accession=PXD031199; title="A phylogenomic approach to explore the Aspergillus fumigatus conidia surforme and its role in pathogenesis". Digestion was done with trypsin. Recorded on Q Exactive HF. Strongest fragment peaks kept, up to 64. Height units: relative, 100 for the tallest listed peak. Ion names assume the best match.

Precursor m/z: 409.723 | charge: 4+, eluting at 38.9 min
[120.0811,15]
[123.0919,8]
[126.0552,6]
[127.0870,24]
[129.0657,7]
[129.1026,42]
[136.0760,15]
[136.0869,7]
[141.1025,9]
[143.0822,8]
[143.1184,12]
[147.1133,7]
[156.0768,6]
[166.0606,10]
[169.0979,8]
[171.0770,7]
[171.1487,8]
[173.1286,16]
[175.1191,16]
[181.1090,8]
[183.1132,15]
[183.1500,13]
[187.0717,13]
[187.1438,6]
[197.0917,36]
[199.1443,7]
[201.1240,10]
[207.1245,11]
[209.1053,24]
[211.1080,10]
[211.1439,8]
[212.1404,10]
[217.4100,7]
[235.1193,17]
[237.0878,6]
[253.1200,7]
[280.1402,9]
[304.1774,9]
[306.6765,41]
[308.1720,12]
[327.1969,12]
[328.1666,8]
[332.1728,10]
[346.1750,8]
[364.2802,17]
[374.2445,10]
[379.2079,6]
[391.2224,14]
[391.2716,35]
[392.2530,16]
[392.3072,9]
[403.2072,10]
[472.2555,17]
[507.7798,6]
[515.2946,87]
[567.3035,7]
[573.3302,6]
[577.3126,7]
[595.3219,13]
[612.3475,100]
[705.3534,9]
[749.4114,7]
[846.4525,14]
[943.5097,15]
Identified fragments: 515.2946 is y5, 612.3475 is y6, 306.6765 is y6++, 749.4114 is y7, 846.4525 is y8, 943.5097 is y9, 472.2555 is y9++, 507.7798 is y10++, 595.3219 is y6-NH3, 567.3035 is y11-H2O++, 280.1402 is internal AHA, 308.1720 is internal VAH, 332.1728 is internal PPH, 379.2079 is internal VAHA, 403.2072 is internal HAPP
Interpretation: NTVVAHAPPHPPVRGS
Chance of being right: 90%
Monoisotopic mass: 1634.8641 Da
Backbone bonds with an ion: 6 of 15
Observed mass: 1634.863 Da
Order taken from the database: N1-H6, P12-S16